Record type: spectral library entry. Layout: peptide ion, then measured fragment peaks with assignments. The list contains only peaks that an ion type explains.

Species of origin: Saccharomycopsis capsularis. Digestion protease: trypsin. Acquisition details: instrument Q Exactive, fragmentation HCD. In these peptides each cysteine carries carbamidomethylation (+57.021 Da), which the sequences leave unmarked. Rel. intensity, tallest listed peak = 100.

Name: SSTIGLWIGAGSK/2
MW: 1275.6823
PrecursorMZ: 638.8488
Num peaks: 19
129.10 78 y1-H2O
130.09 32 y1-NH3
147.08 12 a2
147.11 58 y1
159.09 52 W immonium
175.07 15 b2
234.14 13 y2
258.11 100 b3-H2O
276.12 16 b3
291.17 25 y3
357.19 18 int. GLW
362.20 14 y4
371.19 14 b4-H2O
419.22 69 y5
532.31 37 y6
718.38 56 y7
831.47 15 y8
888.49 95 y9
1001.56 17 y10
Confidence in the match: very high, 99%

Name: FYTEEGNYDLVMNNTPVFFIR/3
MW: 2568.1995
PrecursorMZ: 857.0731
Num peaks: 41
102.06 6 E immonium
104.05 29 M immonium
120.08 63 F immonium
136.08 71 Y immonium
158.09 4 y1-NH3
169.13 18 int. PV-CO
172.07 5 int. GN
175.12 22 y1
197.13 11 int. PV
201.12 8 int. DL-CO
203.10 9 int. TE-CO
213.09 6 int. TE-H2O
229.09 7 int. NN
229.12 4 int. DL
231.10 14 int. TE
246.09 14 int. MN
279.10 7 int. YD
283.14 51 a2
288.20 7 y2
311.14 19 b2
335.14 6 int. GNY
342.13 4 int. TEE-H2O
344.20 5 int. PVF
360.14 10 int. TEE
389.74 8 y6^2
394.18 7 b3-H2O
412.19 6 b3
431.25 5 y7-H2O^2
435.27 16 y3
491.26 5 int. PVFF
582.34 22 y4
652.25 5 b5-H2O
681.41 6 y5
778.46 100 y6
879.50 15 y7
993.54 15 y8
1089.57 4 y9-H2O
1090.56 5 y9-NH3
1107.58 14 y9
1221.60 8 y10-NH3
1238.62 14 y10
Confidence in the match: very high, 99%

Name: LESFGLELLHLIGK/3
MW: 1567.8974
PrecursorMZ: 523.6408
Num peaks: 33
102.06 23 E immonium
110.07 24 H immonium
120.08 59 F immonium
129.10 18 y1-H2O
130.09 8 y1-NH3
143.12 34 int. GL-CO
147.11 15 y1
171.11 15 int. GL
186.12 9 y2-H2O
204.13 46 y2
207.11 85 int. SF-CO
215.14 100 a2
223.16 4 int. LH-CO
235.11 25 int. SF
243.13 48 b2
251.15 23 int. LH
292.13 34 int. SFG
300.15 7 int. GLE
312.15 5 b3-H2O
317.22 11 y3
330.16 6 b3
364.23 24 int. LLH
413.24 4 int. GLEL
430.30 11 y4
452.78 5 y8-H2O^2
477.32 8 int. LLHL
493.28 7 int. ELLH
567.36 18 y5
680.44 10 y6
793.53 12 y7
905.54 5 y8-NH3
922.58 13 y8
1092.67 8 y10
Confidence in the match: very high, 99%